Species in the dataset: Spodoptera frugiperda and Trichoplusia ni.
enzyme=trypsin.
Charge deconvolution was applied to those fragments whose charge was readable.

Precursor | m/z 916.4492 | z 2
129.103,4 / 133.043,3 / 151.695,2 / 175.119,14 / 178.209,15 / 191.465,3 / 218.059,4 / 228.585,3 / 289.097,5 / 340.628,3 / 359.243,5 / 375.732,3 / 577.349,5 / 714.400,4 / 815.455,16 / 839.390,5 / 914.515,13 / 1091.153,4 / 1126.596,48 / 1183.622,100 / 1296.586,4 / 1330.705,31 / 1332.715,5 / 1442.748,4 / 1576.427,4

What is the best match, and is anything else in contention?
GVGC(+57.02)QFGPDVTHAFLAR (almost certain, 99%)

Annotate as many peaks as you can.
175.119 y1 +R, 359.243 y3 +LA, 577.349 y5 +AF, 714.400 y6 +H, 815.455 y7 +T, 914.515 y8 +V, 1126.596 y10 +PD, 1183.622 y11 +G, 1330.705 y12 +F, 129.103 a2, 218.059 GC(+57.02) internal, 289.097 C(+57.02)Q internal, 133.043 imm. C(cam)